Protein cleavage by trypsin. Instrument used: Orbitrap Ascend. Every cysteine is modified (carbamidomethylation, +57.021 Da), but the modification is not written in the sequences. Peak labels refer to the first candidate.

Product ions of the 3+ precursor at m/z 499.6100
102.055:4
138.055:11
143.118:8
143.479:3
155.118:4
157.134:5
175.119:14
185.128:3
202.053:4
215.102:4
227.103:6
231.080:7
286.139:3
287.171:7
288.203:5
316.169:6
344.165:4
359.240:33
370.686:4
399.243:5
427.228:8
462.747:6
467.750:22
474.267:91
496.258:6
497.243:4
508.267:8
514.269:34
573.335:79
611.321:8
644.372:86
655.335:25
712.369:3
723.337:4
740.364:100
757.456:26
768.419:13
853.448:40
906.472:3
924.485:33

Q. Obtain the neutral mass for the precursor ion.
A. With 1.00728 as the proton mass, (m/z − 1.00728) × 3 = 1495.808 Da.

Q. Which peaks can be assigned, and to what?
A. {"175.119": "y(1)", "288.203": "y(2)", "359.240": "y(3)", "474.267": "y(4)", "573.335": "y(5)", "287.171": "y(5) 2+", "644.372": "y(6)", "757.456": "y(7)", "155.118": "b(1)", "399.243": "b(3)", "514.269": "b(4)", "611.321": "b(5)", "740.364": "b(6)", "370.686": "b(6) 2+", "853.448": "b(7)", "427.228": "b(7) 2+", "924.485": "b(8)", "462.747": "b(8) 2+", "496.258": "b(4)-H2O", "497.243": "b(4)-NH3", "723.337": "b(6)-NH3", "906.472": "b(8)-H2O", "712.369": "a(6)", "157.134": "int LA-CO", "185.128": "int LA", "215.102": "int VD", "227.103": "int PE", "286.139": "int AVD", "102.055": "Imm-E"}

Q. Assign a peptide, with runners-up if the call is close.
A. [+26.0157]-KLMDPELAVDALR
Match probability: 0.90

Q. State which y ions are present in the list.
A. y1, y2, y3, y4, y5, y6 and y7.